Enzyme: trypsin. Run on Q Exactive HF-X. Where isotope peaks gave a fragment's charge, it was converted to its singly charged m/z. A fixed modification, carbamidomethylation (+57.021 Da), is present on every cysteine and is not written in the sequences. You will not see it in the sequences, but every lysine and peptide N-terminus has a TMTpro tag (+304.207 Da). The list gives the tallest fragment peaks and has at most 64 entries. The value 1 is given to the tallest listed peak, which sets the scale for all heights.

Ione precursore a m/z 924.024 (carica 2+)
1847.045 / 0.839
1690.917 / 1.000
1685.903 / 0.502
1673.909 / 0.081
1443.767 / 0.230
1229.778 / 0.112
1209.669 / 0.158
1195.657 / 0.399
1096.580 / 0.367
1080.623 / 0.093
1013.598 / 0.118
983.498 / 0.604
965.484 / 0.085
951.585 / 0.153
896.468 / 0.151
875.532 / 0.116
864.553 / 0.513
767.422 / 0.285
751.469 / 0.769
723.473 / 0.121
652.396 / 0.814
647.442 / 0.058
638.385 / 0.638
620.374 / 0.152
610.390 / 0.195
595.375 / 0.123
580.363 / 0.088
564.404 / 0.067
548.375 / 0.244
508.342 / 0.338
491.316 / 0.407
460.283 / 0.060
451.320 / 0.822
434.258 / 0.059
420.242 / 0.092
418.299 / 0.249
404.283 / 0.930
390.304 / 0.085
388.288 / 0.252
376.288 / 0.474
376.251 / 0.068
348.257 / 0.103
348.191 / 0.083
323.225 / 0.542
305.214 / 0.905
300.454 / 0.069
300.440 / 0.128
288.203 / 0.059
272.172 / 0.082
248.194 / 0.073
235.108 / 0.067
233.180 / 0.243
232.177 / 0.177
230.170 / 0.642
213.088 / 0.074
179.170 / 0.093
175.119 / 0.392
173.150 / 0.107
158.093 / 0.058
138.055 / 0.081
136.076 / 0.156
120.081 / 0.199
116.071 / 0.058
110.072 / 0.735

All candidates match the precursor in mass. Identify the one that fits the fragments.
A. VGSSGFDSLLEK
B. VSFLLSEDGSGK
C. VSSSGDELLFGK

VSFLLSEDGSGK, labeled B.

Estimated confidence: 0.99
Explained peaks: 120.081 immonium F, 235.108 int SF, 305.214 tag ion, 348.191 int SFL, 376.288 a1, 404.283 b1, 451.320 y1, 491.316 b2, 508.342 y2, 595.375 y3, 610.390 a3, 620.374 b3-H2O, 638.385 b3, 652.396 y4, 723.473 a4, 751.469 b4, 767.422 y5, 864.553 b5, 896.468 y6, 951.585 b6, 965.484 y7-H2O, 983.498 y7, 1080.623 b7, 1096.580 y8, 1195.657 b8, 1209.669 y9, 1443.767 y11, 1847.045 parent